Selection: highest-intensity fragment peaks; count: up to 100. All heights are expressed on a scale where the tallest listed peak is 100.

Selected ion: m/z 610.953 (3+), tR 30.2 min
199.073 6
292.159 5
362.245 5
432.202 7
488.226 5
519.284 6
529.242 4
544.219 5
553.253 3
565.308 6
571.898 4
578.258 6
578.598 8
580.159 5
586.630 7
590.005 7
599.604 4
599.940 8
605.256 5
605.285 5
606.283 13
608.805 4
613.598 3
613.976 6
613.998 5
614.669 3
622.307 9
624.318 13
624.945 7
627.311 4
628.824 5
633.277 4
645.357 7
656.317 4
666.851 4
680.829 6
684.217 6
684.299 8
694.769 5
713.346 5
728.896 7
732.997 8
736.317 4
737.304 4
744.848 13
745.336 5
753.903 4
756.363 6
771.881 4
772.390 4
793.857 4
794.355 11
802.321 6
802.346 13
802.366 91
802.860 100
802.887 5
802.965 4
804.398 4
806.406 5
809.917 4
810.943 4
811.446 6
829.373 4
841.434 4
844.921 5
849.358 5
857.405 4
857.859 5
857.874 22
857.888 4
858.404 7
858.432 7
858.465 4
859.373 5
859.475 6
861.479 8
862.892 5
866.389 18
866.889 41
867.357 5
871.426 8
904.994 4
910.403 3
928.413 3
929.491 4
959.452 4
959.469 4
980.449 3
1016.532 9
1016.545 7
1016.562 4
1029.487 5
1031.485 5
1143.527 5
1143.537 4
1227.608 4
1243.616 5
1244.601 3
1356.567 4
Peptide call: VQDMNRETTEYCLTK
Conf.: 99%
Could also be: nothing close
Modifications: none | Molecular formula: C75H123N21O28S2 | Calculated monoisotopic mass: 1829.8288 Da | Backbone bonds with an ion: 8 of 14 | From protein: FAD-binding PCMH-type domain-containing protein (NEF87_004856, A0ABY6I174) | Species: Candidatus Lokiarchaeum | Precursor neutral mass: 1829.837 Da
Assignments:
- 529.242: b9-H2O++
- 605.285: precursor-NH3+++
- 622.307: y10++
- 627.311: y5
- 684.299: b11++
- 736.317: y12-NH3++
- 744.848: y12++
- 756.363: y6
- 793.857: y13-NH3++
- 802.366: y13++
- 802.860: y13++ 13C
- 857.405: y7
- 857.874: y14-NH3++
- 866.389: y14++
- 1243.616: y10

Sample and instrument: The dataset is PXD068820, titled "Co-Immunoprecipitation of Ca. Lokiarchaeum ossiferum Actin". Origin (species): Candidatus Lokiarchaeum ossiferum. Conditions of this sample: material: formaldehyde-crosslinked cell lysate; treatment: anti-Lokiactin antibody pull-down; extract: immunoprecipitation, on-bead digest. The digest was prepared with trypsin. Mass spectrometer: timsTOF HT.